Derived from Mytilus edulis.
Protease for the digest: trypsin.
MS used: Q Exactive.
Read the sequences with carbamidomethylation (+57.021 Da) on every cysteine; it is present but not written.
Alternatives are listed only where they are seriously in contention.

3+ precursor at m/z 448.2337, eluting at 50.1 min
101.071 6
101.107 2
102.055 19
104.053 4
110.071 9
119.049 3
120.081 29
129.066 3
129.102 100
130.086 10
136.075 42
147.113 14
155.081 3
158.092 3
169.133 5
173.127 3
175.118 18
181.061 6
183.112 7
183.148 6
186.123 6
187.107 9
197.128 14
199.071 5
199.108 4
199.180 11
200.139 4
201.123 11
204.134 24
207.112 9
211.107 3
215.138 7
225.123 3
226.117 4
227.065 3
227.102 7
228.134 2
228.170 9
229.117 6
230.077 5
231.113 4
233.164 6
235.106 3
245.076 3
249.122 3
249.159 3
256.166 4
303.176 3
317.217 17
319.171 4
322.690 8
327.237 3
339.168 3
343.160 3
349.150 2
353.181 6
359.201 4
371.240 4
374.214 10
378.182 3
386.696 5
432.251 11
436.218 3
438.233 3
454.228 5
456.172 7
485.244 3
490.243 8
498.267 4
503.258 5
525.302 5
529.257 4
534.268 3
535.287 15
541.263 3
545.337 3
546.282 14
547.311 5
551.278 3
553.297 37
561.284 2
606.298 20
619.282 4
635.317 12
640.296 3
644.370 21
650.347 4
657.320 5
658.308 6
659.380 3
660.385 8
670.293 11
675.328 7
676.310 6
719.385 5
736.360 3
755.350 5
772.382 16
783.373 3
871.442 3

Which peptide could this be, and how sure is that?
  EDVKVPENDLGK (0.99)

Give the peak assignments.
  147.113 y1
  204.134 y2
  317.217 y3
  546.282 y5
  675.328 y6
  772.382 y7
  386.696 y7^2
  871.442 y8
  245.076 b2
  129.102 y1-18
  130.086 y1-17
  186.123 y2-18
  187.107 y2-17
  529.257 y5-17
  657.320 y6-18
  658.308 y6-17
  755.350 y7-17
  378.182 y7-17^2
  227.065 b2-18
  454.228 b4-18
  553.297 b5-18
  650.347 b6-18
  102.055 a1
  327.237 int. VKV
  343.160 int. NDL
  456.172 int. PEND
  101.107 imm. K

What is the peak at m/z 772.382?
You are looking at y7 at m/z 772.382, which corresponds to the last 7 residues (PENDLGK), charge 1+.

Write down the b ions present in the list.
b2.